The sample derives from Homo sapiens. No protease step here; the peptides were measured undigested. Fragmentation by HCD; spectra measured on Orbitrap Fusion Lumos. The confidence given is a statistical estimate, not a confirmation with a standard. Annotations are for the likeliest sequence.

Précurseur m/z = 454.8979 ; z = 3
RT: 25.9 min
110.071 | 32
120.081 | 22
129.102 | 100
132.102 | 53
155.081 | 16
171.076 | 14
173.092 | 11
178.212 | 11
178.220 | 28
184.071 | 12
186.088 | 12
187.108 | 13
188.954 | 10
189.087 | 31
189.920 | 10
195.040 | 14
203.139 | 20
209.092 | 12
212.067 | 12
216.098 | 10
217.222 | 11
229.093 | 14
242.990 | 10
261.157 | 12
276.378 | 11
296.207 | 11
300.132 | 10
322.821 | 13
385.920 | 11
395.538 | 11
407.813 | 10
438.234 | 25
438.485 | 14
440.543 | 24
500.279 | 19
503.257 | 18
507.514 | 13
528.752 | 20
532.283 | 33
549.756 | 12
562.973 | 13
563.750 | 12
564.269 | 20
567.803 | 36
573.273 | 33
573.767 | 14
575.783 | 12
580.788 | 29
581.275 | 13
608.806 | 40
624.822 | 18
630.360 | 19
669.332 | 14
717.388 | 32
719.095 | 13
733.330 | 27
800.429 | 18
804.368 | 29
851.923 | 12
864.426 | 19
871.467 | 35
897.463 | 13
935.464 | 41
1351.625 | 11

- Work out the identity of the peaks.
  132.102: y1; 203.139: y2; 212.067: b2-NH3; 229.093: b2; 300.132: b3; 532.283: y10^2+; 567.803: y11^2+; 624.822: y12^2+; 630.360: y6; 669.332: b7-CH4SO; 717.388: y7; 733.330: b7; 800.429: y8-CH4SO; 804.368: b8; 864.426: y8; 871.467: y9-CH4SO; 935.464: y9

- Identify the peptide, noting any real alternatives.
  NNAKAM(ox)SARAEAI (firm, 99%)

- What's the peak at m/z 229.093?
  m/z 229.093 is b2: the first 2 residues (NN), charge 1+.

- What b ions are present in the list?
  b2, b3, b7 and b8.